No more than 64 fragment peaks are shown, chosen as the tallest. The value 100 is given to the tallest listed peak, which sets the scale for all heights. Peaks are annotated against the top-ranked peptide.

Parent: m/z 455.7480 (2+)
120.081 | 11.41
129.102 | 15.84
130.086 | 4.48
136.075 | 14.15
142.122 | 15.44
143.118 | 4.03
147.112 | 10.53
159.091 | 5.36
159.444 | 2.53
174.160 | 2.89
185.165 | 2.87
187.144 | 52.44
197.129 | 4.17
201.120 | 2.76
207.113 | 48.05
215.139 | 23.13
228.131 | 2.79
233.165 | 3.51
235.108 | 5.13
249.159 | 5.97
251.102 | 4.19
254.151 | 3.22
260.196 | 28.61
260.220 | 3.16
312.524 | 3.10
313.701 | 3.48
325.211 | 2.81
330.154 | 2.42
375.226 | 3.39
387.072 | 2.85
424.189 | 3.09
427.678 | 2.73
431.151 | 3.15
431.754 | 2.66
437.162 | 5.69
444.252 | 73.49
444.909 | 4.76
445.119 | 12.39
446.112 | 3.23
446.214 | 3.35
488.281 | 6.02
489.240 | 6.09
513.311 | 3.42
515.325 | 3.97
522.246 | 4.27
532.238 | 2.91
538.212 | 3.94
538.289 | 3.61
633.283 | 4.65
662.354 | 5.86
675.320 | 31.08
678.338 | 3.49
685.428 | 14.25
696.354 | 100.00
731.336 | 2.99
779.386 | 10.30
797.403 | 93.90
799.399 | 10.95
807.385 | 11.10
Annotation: 129.102 is y1-H2O | 130.086 is y1-NH3 | 136.075 is Y immonium | 147.112 is y1 | 187.144 is a2 | 197.129 is b2-H2O | 215.139 is b2 | 254.151 is b3-H2O | 260.196 is y2 | 375.226 is y3 | 538.289 is y4 | 633.283 is b6-H2O | 678.338 is y6-H2O | 696.354 is y6 | 779.386 is y7-H2O | 797.403 is y7
Rank 1: ITGTYDLK
Chance of being right: 99%
Modified residues: none | Molecular formula: C41H67N9O14 | Theoretical neutral mass: 909.4807 Da | Error: +0.8 ppm | Share of listed intensity explained: 51% | Backbone bonds with an ion: 6 of 7 | Source protein: Alpha-1-antitrypsin (SERPINA1, P01009) | Position in protein: 317-324 | Neutral mass: 909.481 Da | Specificity: one end was not made by the enzyme | Order not shown by the fragments: G3-T4

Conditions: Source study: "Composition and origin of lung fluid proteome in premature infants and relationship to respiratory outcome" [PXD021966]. Sample species: Homo sapiens. Conditions of this sample: material: tracheal aspirate; clinical group: intubated premature infant with lung injury. Proteolytic enzyme: trypsin. Spectra were recorded on Q Exactive using HCD fragmentation.